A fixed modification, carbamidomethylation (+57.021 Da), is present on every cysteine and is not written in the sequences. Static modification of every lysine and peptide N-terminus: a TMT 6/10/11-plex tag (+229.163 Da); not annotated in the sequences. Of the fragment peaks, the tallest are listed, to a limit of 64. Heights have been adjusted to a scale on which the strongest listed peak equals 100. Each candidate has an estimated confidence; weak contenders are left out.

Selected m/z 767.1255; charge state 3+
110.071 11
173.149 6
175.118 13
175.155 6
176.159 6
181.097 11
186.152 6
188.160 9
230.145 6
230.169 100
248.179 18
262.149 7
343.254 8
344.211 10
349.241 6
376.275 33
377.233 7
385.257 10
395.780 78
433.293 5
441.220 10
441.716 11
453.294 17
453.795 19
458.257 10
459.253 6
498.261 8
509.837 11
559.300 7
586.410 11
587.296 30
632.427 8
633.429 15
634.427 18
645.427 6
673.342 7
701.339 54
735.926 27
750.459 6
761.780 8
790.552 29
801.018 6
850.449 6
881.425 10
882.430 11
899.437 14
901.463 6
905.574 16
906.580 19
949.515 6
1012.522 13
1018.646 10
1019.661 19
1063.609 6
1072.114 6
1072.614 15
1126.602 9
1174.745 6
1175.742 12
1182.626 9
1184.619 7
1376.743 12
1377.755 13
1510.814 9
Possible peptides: {"NNENPTLLGVLN(deam)GKK": "confident"}
Precursor mass error: +1.3 ppm
Explained intensity: 54%
Bond coverage: 12 of 14
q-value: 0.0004
Neutral mass: 2298.355 Da
Order not shown by the fragments: P5-T6, G13-K14
Annotation: 230.169 intact tag | 395.780 y3^2+ | 701.339 b4 | 376.275 y1 | 587.296 b3 | 790.552 y3 | 453.795 y4^2+ iso1 | 453.294 y4^2+ | 905.574 y4 | 899.437 b6 | 1012.522 b7 | 1377.755 b11-NH3 | 509.837 y5^2+ | 882.430 b6-H2O iso1 | 458.257 b2 | 344.211 b1 | 881.425 b6-H2O | 1182.626 b9 | 673.342 a4 | 559.300 a3 | 1174.745 y7

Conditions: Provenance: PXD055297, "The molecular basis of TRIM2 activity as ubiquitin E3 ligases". Organisms in this study: Homo sapiens and Mus musculus. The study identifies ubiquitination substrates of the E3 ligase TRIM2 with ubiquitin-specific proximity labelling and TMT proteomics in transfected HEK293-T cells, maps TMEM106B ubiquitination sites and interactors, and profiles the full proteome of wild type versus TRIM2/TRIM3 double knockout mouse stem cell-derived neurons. Digested with trypsin. Ion dissociation was performed by HCD.